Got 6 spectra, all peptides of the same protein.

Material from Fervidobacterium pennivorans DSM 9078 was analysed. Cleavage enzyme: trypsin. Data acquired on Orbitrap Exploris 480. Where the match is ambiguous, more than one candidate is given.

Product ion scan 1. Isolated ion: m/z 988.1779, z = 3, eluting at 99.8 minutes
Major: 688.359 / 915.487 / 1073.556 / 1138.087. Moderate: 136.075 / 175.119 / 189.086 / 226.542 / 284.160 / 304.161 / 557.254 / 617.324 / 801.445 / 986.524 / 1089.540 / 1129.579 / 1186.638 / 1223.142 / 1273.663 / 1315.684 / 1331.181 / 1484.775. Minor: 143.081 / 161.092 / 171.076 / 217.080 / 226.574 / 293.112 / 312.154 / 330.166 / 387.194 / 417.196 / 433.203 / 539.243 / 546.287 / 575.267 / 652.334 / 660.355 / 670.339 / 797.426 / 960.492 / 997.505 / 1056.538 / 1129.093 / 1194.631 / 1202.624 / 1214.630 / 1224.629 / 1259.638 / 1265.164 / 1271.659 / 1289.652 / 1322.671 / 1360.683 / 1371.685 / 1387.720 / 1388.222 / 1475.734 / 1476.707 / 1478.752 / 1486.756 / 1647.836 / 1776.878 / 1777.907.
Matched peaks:
175.119 → y(1) +R
304.161 → y(2) +E
433.203 → y(3) +E
546.287 → y(4) +L
617.324 → y(5) +A
801.445 → y(7) +LA
915.487 → y(8) +N
986.524 → y(9) +A
1073.556 → y(10) +S
1186.638 → y(11) +L
1315.684 → y(12) +E
1478.752 → y(13) +Y
997.505 → y(17)++
1194.631 → y(21)++
1223.142 → y(22)++ +G
1273.663 → y(23)++ +T
1331.181 → y(24)++ +D
1387.720 → y(25)++ +I
189.086 → b(2) +ST
417.196 → b(4) +ID
575.267 → b(6) +TG
1371.685 → b(13)
1484.775 → b(14) +L
1647.836 → b(15) +Y
1776.878 → b(16) +E
1138.087 → b(21)++
1056.538 → y(10)-NH3
1214.630 → y(22)-NH3++
1265.164 → y(23)-NH3++
1322.671 → y(24)-NH3++
171.076 → b(2)-H2O
284.160 → b(3)-H2O
557.254 → b(6)-H2O
670.339 → b(7)-H2O
1129.579 → b(21)-NH3++
161.092 → a(2)
143.081 → AA internal
217.080 → DT internal
293.112 → YE internal
312.154 → TID-H2O internal
330.166 → TID internal
136.075 → imm Y
1388.222 → y(25)++ isotope
Suggested sequence: STIDTGLPALRDMLYELSANLAALEER (prob. 0.99)

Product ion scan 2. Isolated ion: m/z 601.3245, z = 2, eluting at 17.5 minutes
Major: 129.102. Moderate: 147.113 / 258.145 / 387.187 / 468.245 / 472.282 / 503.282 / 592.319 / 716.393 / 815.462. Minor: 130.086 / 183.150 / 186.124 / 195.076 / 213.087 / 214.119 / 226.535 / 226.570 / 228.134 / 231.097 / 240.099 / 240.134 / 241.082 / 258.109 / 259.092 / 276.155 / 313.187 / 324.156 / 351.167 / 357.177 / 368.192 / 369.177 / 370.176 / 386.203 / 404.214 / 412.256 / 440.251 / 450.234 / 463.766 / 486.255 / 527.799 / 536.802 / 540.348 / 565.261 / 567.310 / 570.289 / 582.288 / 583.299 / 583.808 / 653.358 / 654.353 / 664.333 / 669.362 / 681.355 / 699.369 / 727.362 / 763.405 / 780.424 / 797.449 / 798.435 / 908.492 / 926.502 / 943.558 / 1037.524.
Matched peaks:
147.113 → y(1) +K
276.155 → y(2) +E
404.214 → y(3) +Q
503.282 → y(4) +V
716.393 → y(6) +NV
815.462 → y(7) +V
943.558 → y(8) +K
472.282 → y(8)++
536.802 → y(9)++ +E
259.092 → b(2) +EE
387.187 → b(3) +K
486.255 → b(4) +V
699.369 → b(6) +NV
798.435 → b(7) +V
926.502 → b(8) +Q
129.102 → y(1)-H2O
130.086 → y(1)-NH3
258.145 → y(2)-H2O
386.203 → y(3)-H2O
797.449 → y(7)-H2O
463.766 → y(8)-NH3++
527.799 → y(9)-H2O++
241.082 → b(2)-H2O
369.177 → b(3)-H2O
468.245 → b(4)-H2O
582.288 → b(5)-H2O
681.355 → b(6)-H2O
780.424 → b(7)-H2O
908.492 → b(8)-H2O
1037.524 → b(9)-H2O
231.097 → a(2)
592.319 → precursor-H2O++
186.124 → VN-CO internal
214.119 → VN internal
228.134 → VQ internal
240.099 → QE-H2O internal
258.109 → QE internal
313.187 → VNV internal
357.177 → VQE internal
412.256 → VNVV internal
Suggested sequence: EEKVNVVQEK (prob. 0.99)

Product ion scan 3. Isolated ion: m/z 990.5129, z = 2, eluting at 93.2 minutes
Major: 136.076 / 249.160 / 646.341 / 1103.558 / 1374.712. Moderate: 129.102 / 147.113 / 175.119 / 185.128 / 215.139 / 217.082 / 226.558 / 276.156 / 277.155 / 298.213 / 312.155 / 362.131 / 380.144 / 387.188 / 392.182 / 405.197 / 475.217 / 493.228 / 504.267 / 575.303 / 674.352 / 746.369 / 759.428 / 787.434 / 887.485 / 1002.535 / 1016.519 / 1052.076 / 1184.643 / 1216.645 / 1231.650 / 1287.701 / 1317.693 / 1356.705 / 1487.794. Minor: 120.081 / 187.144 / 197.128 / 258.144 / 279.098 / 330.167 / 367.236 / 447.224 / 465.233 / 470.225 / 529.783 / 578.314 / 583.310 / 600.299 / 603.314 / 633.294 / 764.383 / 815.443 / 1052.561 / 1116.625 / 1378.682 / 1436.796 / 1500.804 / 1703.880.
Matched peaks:
147.113 → y(1) +K
276.156 → y(2) +E
405.197 → y(3) +Q(+0.98)
504.267 → y(4) +V
575.303 → y(5) +A
646.341 → y(6) +A
759.428 → y(7) +I
887.485 → y(8) +Q
1016.519 → y(9) +E
1103.558 → y(10) +S
1216.645 → y(11) +L
1317.693 → y(12) +T
1374.712 → y(13) +G
1487.794 → y(14) +L
1703.880 → y(16) +DT
277.155 → b(2) +IY
392.182 → b(3) +D
493.228 → b(4) +T
764.383 → b(7) +LGT
129.102 → y(1)-H2O
258.144 → y(2)-H2O
387.188 → y(3)-H2O
1356.705 → y(13)-H2O
475.217 → b(4)-H2O
746.369 → b(7)-H2O
249.160 → a(2)
465.233 → a(4)
185.128 → IA internal
187.144 → TL-CO internal
197.128 → TL-H2O internal
215.139 → TL internal
217.082 → DT internal
279.098 → YD internal
312.155 → DTL-H2O internal
330.167 → DTL internal
380.144 → YDT internal
136.076 → imm Y
Suggested sequence: IYDTLGTLSEQIAAVQ(+0.98)EK (prob. 0.99)

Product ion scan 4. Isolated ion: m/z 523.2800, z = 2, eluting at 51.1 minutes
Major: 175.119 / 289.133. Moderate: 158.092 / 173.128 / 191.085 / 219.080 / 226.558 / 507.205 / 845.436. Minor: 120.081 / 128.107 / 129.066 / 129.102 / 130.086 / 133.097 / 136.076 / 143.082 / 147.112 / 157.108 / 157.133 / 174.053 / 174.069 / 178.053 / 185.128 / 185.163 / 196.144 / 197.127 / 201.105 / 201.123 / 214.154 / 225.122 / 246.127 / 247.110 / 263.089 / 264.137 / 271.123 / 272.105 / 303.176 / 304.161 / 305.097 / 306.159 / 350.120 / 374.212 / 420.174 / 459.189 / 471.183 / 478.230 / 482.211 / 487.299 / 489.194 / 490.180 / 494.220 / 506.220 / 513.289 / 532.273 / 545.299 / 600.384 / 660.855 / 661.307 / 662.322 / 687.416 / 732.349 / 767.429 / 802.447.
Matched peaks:
175.119 → y(1) +R
304.161 → y(2) +E
532.273 → y(4) +LD
661.307 → y(5) +E
732.349 → y(6) +A
845.436 → y(7) +L
201.123 → b(2) +TV
157.108 → y(1)-H2O
158.092 → y(1)-NH3
173.128 → a(2)
Suggested sequence: TVLAELDER (prob. 0.99)

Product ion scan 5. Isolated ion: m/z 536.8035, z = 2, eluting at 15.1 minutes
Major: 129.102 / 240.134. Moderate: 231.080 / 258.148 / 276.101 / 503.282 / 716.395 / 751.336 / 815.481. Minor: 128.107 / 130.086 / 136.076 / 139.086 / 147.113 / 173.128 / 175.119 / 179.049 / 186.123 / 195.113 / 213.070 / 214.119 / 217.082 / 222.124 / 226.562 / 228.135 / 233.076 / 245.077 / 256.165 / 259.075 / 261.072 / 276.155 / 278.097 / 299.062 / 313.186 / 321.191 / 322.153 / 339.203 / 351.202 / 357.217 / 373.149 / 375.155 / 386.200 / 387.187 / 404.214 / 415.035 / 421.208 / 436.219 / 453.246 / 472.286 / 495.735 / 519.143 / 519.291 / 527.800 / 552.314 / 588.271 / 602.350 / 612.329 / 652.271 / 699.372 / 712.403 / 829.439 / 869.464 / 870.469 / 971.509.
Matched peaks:
147.113 → y(1) +K
276.155 → y(2) +E
404.214 → y(3) +Q
503.282 → y(4) +V
602.350 → y(5) +V
716.395 → y(6) +N
472.286 → y(8)++ +KV
258.148 → b(2) +EK
357.217 → b(3) +V
129.102 → y(1)-H2O
130.086 → y(1)-NH3
386.200 → y(3)-H2O
387.187 → y(3)-NH3
699.372 → y(6)-NH3
240.134 → b(2)-H2O
339.203 → b(3)-H2O
453.246 → b(4)-H2O
552.314 → b(5)-H2O
527.800 → precursor-H2O++
313.186 → VNV internal
Suggested sequence: EKVNVVQEK (prob. 0.99)

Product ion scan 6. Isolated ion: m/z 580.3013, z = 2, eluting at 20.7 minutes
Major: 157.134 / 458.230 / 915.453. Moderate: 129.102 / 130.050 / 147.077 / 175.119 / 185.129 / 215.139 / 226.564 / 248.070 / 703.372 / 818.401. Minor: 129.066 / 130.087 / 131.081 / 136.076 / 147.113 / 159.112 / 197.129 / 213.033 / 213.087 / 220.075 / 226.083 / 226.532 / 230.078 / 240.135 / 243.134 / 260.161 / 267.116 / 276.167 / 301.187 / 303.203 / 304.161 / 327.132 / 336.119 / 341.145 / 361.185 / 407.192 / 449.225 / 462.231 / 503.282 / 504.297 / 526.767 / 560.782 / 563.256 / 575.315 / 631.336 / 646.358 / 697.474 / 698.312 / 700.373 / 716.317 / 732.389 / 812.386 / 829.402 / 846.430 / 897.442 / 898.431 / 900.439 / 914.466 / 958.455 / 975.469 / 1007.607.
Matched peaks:
147.077 → y(1) +Q
260.161 → y(2) +L
503.282 → y(4) +KD
631.336 → y(5) +Q
732.389 → y(6) +T
846.430 → y(7) +N
975.469 → y(8) +E
185.129 → b(2) +AI
900.439 → b(8)
129.066 → y(1)-H2O
130.050 → y(1)-NH3
243.134 → y(2)-NH3
829.402 → y(7)-NH3
958.455 → y(8)-NH3
157.134 → a(2)
Suggested sequence: AIENTQKDLQ (prob. 0.99)

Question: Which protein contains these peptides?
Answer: Uncharacterized protein (Ferpe_1916, H9UEM2).

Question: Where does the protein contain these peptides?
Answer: TVLAELDER (56-64), STIDTGLPALRDMLYELSANLAALEER (77-103), IYDTLGTLSEQIAAVQEK (148-165), AIENTQKDLQ (244-253), EEKVNVVQEK (266-275), EKVNVVQEK (267-275).

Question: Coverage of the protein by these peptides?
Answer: covered=74; length=302 residues; coverage=25%